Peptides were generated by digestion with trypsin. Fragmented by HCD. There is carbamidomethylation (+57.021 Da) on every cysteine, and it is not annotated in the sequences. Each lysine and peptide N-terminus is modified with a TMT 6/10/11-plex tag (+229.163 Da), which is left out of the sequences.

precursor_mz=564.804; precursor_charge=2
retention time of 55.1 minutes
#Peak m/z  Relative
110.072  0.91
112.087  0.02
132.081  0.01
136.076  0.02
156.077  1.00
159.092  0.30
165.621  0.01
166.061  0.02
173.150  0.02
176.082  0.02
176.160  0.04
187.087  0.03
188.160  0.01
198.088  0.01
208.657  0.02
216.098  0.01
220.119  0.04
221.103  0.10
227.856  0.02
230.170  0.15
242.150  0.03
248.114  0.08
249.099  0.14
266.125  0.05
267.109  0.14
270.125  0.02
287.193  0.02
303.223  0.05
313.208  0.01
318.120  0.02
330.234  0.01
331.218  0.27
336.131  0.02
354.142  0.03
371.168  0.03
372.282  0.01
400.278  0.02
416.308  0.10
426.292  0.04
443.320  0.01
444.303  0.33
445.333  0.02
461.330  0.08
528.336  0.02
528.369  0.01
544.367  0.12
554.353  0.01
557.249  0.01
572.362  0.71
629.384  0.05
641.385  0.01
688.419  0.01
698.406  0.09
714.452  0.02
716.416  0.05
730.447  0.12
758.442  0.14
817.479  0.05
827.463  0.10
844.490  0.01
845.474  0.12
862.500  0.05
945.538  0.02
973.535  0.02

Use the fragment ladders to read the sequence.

Converting the precursor at m/z 564.804 (2+) to neutral mass gives 1127.593 Da.

y ladder from the C-terminus, baseline water + proton = 19.018:
y1 156.077: +137.059 = H
y3 371.168: +215.091 = a gap that may be N + T, or Q + S (this step gives no order)
y4 557.249: +186.081 = W
Whole peptide (MH+) minus the last y ion: 571.35 = a gap that may be R + W, after taking off the terminal +229.16 (this step gives no order)

From a start of one proton (1.007), the b ions read from the N-terminal end:
b1 331.218: +330.211 = T with the terminal +229.16
b2 444.303: +113.085 = L/I
b3 572.362: +128.059 = Q
b4 758.442: +186.080 = W
b5 845.474: +87.032 = S
b6 973.535: +128.061 = Q
What is left from the last b ion to MH+ less water: 137.06 = H

The matching sequence is TIQWSQH, which has a calculated mass of 1127.593 Da. These steps cannot tell L from I.

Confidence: 99%
Fragment ions: 156.08 y1; 371.17 y3; 557.25 y4; 331.22 b1; 444.30 b2; 572.36 b3; 758.44 b4; 845.47 b5; 973.54 b6; 266.13 y2-H2O; 267.11 y2-NH3; 354.14 y3-NH3; 270.13 y4-H2O^2; 426.29 b2-H2O; 554.35 b3-H2O; 827.46 b5-H2O; 303.22 a1; 416.31 a2; 544.37 a3; 730.45 a4; 817.48 a5; 945.54 a6; 198.09 int. SQ-H2O; 216.10 int. SQ; 242.15 int. IQ; 110.07 imm H; 159.09 imm W; 230.17 tag ion